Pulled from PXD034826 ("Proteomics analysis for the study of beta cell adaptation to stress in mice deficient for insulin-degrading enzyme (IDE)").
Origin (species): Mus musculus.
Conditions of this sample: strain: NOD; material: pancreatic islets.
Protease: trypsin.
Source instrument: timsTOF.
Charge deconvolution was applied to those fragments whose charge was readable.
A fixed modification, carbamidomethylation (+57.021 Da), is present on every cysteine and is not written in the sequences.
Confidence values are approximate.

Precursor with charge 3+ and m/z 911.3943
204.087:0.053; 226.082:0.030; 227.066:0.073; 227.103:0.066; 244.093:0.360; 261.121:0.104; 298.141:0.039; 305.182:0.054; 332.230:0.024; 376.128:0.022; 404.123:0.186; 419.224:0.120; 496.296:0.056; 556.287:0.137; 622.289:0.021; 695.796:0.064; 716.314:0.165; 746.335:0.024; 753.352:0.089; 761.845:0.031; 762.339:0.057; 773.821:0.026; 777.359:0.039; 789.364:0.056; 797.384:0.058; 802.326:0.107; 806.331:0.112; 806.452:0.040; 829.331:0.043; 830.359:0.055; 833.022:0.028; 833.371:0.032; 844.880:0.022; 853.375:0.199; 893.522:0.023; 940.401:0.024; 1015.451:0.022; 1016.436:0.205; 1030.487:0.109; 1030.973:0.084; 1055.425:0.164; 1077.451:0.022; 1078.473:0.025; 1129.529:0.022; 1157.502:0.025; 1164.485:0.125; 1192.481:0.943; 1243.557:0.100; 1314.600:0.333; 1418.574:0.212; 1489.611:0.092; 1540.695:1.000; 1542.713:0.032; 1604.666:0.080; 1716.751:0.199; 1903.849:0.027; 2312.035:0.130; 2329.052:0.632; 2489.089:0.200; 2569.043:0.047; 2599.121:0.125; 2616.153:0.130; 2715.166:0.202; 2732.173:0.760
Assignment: DQCPGDRPEHPEAGGIYHCHNSAK
Estimated confidence: almost certain
Chemical formula: C112H166N38O39S2; Backbone bonds with an ion: 16 of 23; Protein match: Proton-coupled zinc antiporter SLC30A8 (Slc30a8, Q8BGG0); Protein positions: 34-57; Observed mass: 2731.161 Da
Assignments: b2-H2O (226.08), b2-NH3 (227.07), PE internal (227.10), b2 (244.09), PEA internal (298.14), y3 (305.18), a3 (376.13), b3 (404.12), y4 (419.22), y5 (556.29), y11^2 (622.29), y6 (716.31), y14-H2O^2 (761.85), y14-NH3^2 (762.34), b14^2 (773.82), b15^2 (802.33), b7 (829.33), y7 (853.38), b17^2 (940.40), y8 (1016.44), y18^2 (1030.49), b9 (1055.43), y9 (1129.53), a10 (1164.49), b10 (1192.48), y11 (1243.56), y12 (1314.60), b12 (1418.57), b13 (1489.61), y14 (1540.70), b16 (1716.75), y17 (1903.85), y21-NH3 (2312.04), y21 (2329.05), y22 (2489.09), b23-NH3 (2569.04), y23-H2O (2599.12), p (2732.17)